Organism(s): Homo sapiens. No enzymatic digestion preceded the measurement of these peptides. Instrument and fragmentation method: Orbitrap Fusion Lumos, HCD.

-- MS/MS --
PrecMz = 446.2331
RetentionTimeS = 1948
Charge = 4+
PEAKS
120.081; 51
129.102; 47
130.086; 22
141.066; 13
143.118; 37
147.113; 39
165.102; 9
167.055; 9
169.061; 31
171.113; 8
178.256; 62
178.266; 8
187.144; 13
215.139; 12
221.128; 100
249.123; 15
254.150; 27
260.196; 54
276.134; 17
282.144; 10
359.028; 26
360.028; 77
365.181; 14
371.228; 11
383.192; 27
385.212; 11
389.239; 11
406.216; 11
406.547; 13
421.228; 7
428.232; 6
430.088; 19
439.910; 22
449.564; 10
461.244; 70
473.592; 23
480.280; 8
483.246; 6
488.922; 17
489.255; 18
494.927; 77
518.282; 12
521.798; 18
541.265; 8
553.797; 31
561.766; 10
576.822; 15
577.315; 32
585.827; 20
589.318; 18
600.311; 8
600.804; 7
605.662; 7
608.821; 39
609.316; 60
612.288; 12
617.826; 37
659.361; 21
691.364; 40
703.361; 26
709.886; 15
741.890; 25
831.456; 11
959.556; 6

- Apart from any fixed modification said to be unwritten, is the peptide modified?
  Yes; oxidation on M7.

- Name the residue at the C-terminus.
  K (lysine).

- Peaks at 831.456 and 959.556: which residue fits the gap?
  Peak-to-peak difference 128.100; matches lysine (K), residue mass 128.095.

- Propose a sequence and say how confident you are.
  EGLTFQM[+15.9949]KKNAEELK, 99%

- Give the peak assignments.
  147.113 [y1]; 260.196 [y2]; 389.239 [y3]; 518.282 [y4]; 589.318 [y5]; 703.361 [y6]; 831.456 [y7]; 959.556 [y8]; 480.280 [y8++]; 553.797 [y9++]; 617.826 [y10++]; 691.364 [y11++]; 461.244 [y11+++]; 741.890 [y12++]; 494.927 [y12+++]; 129.102 [y1-H2O]; 130.086 [y1-NH3]; 371.228 [y3-H2O]; 521.798 [y9-CH4SO++]; 585.827 [y10-CH4SO++]; 608.821 [y10-H2O++]; 609.316 [y10-NH3++]; 659.361 [y11-CH4SO++]; 709.886 [y12-CH4SO++]; 169.061 [b2-H2O]; 282.144 [b3-H2O]; 383.192 [b4-H2O]; 143.118 [internal-GL-CO]; 171.113 [internal-GL]; 187.144 [internal-LT-CO]; 215.139 [internal-LT]; 221.128 [internal-TF-CO]; 249.123 [internal-TF]; 276.134 [internal-FQ]; 120.081 [imm. F]

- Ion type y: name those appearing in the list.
  y1, y2, y3, y4, y5, y6, y7, y8, y9, y10, y11 and y12.

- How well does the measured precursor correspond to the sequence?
  We calculate m/z 446.2330, so the error is +0.2 ppm.

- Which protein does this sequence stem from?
  Apolipoprotein A-IV (APOA4, P06727), residues 239 to 253.